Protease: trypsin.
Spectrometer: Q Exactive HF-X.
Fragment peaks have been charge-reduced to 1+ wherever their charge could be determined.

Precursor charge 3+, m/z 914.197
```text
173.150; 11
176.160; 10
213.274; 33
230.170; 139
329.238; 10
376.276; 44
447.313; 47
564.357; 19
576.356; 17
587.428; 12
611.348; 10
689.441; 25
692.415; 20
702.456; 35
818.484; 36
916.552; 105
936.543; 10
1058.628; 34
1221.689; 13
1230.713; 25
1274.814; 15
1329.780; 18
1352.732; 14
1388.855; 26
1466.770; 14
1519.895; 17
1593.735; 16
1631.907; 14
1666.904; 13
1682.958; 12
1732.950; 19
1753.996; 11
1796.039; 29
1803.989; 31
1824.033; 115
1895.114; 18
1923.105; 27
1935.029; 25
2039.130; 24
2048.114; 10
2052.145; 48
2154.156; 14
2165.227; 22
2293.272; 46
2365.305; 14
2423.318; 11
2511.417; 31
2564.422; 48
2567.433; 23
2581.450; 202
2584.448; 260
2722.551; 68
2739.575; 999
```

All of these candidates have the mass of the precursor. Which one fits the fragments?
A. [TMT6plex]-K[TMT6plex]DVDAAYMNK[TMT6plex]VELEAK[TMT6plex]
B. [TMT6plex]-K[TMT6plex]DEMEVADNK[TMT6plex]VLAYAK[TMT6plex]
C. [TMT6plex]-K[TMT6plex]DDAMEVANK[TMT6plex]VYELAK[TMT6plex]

The peptide is [TMT6plex]-K[TMT6plex]DVDAAYMNK[TMT6plex]VELEAK[TMT6plex] (A). Count the b and y ions that match: 25 for A, 7 for B and 9 for C.

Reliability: 0.99
Peaks accounted for: tag ion 230.170; y1 376.276; y2 447.313; y3 576.356; b1 587.428; b7++ 611.348; y4 689.441; b2 702.456; y5 818.484; b4 916.552; b6 1058.628; b7 1221.689; y7 1274.814; b8 1352.732; y8 1388.855; b9 1466.770; y9 1519.895; y10 1682.958; y11 1753.996; a10 1796.039; b10 1824.033; a11 1895.114; b11 1923.105; y14 2039.130; b12 2052.145; y15 2154.156; b13 2165.227; b15 2365.305